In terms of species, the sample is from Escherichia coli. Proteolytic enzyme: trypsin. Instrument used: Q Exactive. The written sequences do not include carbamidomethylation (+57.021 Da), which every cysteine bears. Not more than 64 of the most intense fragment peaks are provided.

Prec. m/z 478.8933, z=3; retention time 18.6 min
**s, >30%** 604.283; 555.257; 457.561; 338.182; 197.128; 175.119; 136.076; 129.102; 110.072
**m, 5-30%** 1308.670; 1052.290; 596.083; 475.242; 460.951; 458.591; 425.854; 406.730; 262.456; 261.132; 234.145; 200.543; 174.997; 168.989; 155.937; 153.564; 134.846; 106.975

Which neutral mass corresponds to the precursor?
That works out to 1433.658 Da: (m/z − 1.00728) × 3.

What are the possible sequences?
[Gln->pyro-Glu]-QLTTM[Oxidation]KEEHYR
Estimated confidence: 0.99

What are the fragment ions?
197.128: a2
136.076: imm. Y
110.072: imm. H
604.283: y4
457.561: parent-CH4SO^3
175.119: y1
555.257: y8^2
338.182: y2
475.242: y3

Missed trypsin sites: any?
1; cleavage was missed after K6.

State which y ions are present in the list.
y1, y2, y3, y4 and y8.

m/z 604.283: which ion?
At m/z 604.283 the ion is y4, which denotes the last 4 residues (EHYR), charge 1+.